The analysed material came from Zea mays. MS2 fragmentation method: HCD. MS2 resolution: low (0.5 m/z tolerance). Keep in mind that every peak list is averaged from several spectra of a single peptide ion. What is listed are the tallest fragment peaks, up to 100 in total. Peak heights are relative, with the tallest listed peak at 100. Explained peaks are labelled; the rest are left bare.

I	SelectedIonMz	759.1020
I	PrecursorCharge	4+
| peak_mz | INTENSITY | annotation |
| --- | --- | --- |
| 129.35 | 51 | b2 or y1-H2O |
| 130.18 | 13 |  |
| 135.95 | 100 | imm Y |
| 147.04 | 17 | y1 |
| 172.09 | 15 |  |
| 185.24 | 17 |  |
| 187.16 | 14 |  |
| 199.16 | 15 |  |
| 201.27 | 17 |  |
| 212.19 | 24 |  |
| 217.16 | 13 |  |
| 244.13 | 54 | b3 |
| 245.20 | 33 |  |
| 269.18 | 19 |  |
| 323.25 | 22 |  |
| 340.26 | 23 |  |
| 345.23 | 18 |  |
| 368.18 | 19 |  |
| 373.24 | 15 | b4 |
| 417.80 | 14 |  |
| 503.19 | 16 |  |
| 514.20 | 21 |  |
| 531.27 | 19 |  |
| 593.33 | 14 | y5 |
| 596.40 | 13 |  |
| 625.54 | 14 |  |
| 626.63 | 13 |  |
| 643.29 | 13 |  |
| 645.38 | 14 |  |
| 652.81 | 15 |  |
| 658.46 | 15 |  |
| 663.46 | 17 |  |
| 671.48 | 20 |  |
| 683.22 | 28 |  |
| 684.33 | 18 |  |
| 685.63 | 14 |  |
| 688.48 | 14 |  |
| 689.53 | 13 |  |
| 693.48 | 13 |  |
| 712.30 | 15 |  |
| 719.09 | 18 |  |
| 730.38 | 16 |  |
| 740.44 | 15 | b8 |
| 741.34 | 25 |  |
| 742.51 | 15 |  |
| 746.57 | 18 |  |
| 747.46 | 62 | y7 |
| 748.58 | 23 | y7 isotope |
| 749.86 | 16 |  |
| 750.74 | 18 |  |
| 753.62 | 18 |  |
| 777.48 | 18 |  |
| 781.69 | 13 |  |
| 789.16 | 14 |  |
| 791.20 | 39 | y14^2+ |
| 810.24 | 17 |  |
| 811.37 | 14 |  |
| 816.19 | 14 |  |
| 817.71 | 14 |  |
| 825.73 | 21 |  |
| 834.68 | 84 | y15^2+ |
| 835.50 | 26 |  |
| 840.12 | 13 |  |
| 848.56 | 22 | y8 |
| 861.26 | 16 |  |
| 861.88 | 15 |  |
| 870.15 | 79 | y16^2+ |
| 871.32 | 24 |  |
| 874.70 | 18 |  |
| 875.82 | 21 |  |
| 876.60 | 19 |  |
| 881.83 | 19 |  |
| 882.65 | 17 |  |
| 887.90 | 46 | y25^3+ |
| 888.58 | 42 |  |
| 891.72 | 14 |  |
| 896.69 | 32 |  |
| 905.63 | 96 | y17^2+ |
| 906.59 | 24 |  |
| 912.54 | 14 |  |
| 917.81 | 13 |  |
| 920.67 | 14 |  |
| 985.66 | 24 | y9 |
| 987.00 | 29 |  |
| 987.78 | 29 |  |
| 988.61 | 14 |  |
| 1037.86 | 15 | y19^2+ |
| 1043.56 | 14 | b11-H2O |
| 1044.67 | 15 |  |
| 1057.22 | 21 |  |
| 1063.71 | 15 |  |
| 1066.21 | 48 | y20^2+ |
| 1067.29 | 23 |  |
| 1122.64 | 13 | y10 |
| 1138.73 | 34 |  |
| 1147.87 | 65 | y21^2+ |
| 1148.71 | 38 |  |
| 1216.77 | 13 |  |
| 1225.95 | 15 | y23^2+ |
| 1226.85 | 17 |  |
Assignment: GADEPNGVYGTYAASSELEHHTPGPYVSK
ID confidence: confident, 99%
Formula: C133H193N35O47; Calculated mass: 3032.3788 Da; Matched intensity: 39%; Residues the ladder does not order: G1-D3, P5-N6, G7-V8, T11-Y12, S16-E19, P23-G24, P25-S28